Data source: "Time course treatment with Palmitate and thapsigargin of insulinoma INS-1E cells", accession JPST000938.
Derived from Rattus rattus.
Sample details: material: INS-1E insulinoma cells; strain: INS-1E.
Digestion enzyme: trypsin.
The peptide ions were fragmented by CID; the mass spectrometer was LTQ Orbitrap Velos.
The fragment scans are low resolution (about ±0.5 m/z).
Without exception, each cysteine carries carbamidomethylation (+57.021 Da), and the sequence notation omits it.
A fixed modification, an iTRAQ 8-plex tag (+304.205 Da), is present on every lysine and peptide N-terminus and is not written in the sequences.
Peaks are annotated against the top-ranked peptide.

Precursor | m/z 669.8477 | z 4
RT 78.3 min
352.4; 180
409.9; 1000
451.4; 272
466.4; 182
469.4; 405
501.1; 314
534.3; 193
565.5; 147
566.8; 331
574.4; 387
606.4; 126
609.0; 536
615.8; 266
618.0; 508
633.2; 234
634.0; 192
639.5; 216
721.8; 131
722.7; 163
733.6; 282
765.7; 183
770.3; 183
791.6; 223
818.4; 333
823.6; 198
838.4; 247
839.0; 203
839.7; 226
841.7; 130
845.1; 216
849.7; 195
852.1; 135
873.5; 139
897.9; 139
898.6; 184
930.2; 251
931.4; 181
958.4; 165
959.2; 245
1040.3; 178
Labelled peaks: y1 +K (451.4), y7^2 (615.8), y9^2 +IV (721.8), y10^2 +S (765.7), y12^2 +SE (873.5), y13^2 +L (930.2), b2 +RL (574.4), b3^2 +E (352.4), b4 +D (818.4), b4^2 (409.9), b5^2 +L (466.4), b8^2 +SES (618.0), b12^2 (849.7), b14^2 +FA (958.4), b15^2 +Y (1040.3), b8-H2O^2 (609.0)
Possible peptides:
1) RLEDLSESIVNDFAYM(+15.99)K with a sodium ion in place of a proton (+21.982 Da) (unlocalised): probable, 90%
Precursor neutral mass: 2675.362 Da